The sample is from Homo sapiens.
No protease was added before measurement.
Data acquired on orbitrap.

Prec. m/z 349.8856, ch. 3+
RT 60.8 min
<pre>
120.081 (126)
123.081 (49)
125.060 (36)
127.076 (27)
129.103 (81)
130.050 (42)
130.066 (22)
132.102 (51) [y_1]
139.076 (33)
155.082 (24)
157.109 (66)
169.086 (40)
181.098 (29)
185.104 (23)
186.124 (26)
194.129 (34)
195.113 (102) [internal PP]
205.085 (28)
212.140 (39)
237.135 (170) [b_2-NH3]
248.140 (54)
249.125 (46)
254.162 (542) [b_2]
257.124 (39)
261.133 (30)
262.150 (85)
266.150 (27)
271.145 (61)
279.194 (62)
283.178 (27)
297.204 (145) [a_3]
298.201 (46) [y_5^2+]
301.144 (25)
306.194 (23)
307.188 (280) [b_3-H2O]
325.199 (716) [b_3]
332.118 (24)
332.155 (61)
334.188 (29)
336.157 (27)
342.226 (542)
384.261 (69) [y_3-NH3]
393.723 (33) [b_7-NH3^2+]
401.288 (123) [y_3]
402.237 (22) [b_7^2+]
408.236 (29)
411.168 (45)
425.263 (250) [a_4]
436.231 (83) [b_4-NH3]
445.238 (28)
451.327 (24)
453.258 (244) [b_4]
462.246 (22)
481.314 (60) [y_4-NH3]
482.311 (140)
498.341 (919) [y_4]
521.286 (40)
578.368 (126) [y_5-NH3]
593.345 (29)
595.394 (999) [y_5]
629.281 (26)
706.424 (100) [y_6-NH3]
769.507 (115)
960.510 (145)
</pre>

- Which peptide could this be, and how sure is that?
  RPAQPPRLL, near certain, 99%

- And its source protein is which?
  Glycosylated lysosomal membrane protein (GLMP, Q8WWB7), residues 202 to 210.

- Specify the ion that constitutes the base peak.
  mz=595.394; ion=y_5; description=the last 5 residues (PPRLL), charge 1+

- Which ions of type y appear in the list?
  y1, y3, y4 and y5.

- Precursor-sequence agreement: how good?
  The m/z calculates to 349.8856, so the error is +0.1 ppm.